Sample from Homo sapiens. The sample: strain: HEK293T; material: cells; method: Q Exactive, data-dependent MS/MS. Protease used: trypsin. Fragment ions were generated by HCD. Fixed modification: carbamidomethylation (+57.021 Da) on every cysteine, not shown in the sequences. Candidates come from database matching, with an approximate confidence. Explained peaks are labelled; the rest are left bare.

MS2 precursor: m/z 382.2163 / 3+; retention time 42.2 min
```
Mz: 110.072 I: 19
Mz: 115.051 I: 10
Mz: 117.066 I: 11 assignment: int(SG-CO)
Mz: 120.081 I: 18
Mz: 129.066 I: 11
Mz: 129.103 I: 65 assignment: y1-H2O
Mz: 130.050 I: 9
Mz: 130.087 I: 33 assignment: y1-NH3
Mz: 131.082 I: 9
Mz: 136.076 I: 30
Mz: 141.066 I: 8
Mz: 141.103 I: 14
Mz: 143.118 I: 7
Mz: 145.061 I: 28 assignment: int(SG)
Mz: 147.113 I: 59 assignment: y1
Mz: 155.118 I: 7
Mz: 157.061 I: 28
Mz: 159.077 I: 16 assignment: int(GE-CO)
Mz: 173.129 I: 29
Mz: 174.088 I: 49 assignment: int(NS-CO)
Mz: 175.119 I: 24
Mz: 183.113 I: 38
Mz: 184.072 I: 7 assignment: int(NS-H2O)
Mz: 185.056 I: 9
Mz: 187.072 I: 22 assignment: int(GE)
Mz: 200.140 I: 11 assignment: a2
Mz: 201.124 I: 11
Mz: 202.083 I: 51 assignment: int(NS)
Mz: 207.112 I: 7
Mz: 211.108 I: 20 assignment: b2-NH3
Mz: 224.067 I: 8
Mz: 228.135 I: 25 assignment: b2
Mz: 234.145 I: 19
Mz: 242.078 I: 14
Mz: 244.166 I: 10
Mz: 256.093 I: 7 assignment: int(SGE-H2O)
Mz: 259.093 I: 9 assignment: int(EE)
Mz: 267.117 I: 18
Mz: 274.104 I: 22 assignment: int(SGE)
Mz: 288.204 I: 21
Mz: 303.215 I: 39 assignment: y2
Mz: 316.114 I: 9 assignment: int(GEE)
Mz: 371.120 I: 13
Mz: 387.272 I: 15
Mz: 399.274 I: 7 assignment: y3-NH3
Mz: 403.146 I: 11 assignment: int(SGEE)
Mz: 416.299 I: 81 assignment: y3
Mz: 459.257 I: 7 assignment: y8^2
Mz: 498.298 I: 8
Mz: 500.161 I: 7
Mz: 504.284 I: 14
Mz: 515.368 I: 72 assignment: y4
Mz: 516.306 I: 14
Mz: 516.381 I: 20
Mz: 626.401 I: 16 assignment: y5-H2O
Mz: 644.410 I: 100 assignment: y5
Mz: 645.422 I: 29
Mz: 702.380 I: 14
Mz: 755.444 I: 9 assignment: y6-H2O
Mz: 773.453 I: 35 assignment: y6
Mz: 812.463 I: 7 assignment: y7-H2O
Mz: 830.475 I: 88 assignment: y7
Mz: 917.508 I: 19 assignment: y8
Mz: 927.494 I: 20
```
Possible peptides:
* INSGEEVLRK | 0.99
Modified residues: none; Monoisotopic mass: 1143.6248 Da; Explained intensity: 64%; Cleavages seen: 8 of 9; Species: Homo sapiens